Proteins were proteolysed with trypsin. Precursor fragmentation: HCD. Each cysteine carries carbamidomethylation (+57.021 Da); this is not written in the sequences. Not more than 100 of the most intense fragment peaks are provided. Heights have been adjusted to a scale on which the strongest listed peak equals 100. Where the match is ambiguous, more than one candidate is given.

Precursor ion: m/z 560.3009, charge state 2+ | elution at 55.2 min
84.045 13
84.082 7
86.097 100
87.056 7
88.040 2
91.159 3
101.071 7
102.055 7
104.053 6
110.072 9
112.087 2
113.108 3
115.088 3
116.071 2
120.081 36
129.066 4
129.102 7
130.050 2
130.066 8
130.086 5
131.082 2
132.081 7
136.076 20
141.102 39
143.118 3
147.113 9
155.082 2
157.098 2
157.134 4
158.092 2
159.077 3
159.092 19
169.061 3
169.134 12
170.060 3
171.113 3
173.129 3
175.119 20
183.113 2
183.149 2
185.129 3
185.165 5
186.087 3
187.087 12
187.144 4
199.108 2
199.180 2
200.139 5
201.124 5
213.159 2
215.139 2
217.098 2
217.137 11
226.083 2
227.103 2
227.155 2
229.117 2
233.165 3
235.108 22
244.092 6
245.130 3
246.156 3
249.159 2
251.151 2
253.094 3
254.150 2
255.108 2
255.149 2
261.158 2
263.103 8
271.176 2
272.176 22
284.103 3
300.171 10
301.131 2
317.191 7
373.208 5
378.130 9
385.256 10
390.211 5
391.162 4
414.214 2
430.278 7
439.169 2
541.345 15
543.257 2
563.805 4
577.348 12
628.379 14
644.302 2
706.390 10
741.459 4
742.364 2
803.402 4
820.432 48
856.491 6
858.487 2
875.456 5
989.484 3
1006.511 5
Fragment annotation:
175.119  y1
246.156  y2
317.191  y3
430.278  y4
577.348  y5
706.390  y6
820.432  y7
1006.511  y8
300.171  b2
414.214  b3
543.257  b4
803.402  b6
158.092  y1-NH3
989.484  y8-NH3
272.176  a2
157.134  int. LA-CO
185.129  int. LA
226.083  int. NE-H2O
233.165  int. FL-CO
244.092  int. NE
261.158  int. FL
301.131  int. WN
391.162  int. NEF
84.045  immonium E-H2O
86.097  immonium L/I
87.056  immonium N
102.055  immonium E
112.087  immonium R-NH3
120.081  immonium F
159.092  immonium W
Top candidate: LWNEFLAAR (99%)
Modified residues: none | Molecular formula: C53H78N14O13 | Calculated monoisotopic mass: 1118.5873 Da | Precursor error: -0.0 ppm | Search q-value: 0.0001